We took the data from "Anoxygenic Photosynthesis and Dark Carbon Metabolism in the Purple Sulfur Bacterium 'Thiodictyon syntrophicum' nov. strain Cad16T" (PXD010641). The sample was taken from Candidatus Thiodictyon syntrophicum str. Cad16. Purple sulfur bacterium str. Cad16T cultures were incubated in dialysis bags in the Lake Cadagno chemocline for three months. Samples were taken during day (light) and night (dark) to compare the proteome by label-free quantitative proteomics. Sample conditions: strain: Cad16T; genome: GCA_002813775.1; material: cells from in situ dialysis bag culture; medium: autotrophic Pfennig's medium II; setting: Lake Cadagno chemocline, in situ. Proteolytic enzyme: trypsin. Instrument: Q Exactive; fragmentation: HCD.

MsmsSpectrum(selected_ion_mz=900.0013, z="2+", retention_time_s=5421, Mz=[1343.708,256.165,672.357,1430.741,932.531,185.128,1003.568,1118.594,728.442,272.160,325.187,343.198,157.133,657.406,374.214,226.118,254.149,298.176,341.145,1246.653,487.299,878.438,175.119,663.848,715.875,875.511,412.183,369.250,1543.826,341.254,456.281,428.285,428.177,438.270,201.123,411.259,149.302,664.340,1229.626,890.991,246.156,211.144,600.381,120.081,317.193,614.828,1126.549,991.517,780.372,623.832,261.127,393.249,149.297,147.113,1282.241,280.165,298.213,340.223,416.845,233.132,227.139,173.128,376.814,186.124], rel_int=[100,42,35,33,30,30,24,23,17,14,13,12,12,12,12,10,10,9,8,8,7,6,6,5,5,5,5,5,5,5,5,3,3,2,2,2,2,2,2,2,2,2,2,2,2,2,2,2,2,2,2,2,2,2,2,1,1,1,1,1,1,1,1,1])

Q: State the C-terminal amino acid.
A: Arginine, R.

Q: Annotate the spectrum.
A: y1 +R at 175.12 | y2 +A at 246.16 | y3 +A at 317.19 | y4 +G at 374.21 | y5 +L at 487.30 | y6 +L at 600.38 | y7 +G at 657.41 | y8 +A at 728.44 | y9 +F at 875.51 | y10 +G at 932.53 | y11 +A at 1003.57 | y12 +D at 1118.59 | y13 +Q at 1246.65 | y13++ at 623.83 | y14 +P at 1343.71 | y14++ at 672.36 | y15 +S at 1430.74 | y15++ at 715.88 | y16 +L at 1543.83 | b2 +AL at 185.13 | b3 +A at 256.17 | b4 +L at 369.25 | b5 +S at 456.28 | y13-NH3 at 1229.63 | y13-H2O++ at 614.83 | y14-NH3++ at 663.85 | b5-H2O at 438.27 | a2 at 157.13 | a4 at 341.25 | a5 at 428.29 | precursor-H2O++ at 890.99 | int. LS-CO at 173.13 | int. LS at 201.12 | int. PQ at 226.12 | int. ALS-H2O at 254.15 | int. ALS at 272.16 | int. LSP-H2O at 280.17 | int. LSP at 298.18 | int. LAL at 298.21 | int. PQD at 341.15 | int. PQDA at 412.18 | int. SPQD at 428.18 | imm(F) at 120.08

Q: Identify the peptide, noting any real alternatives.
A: {"ALALSPQDAGFAGLLGAAR": "fairly confident, 90%"}

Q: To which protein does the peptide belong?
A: Uncharacterized protein (THSYN_22205, A0A2K8UCR9), residues 397 to 415.

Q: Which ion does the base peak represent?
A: m/z 1343.708 is identified as y14, representing the last 14 residues (PQDAGFAGLLGAAR), charge 1+.

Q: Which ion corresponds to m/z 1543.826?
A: m/z 1543.826 corresponds to y16, i.e. the last 16 residues (LSPQDAGFAGLLGAAR), charge 1+.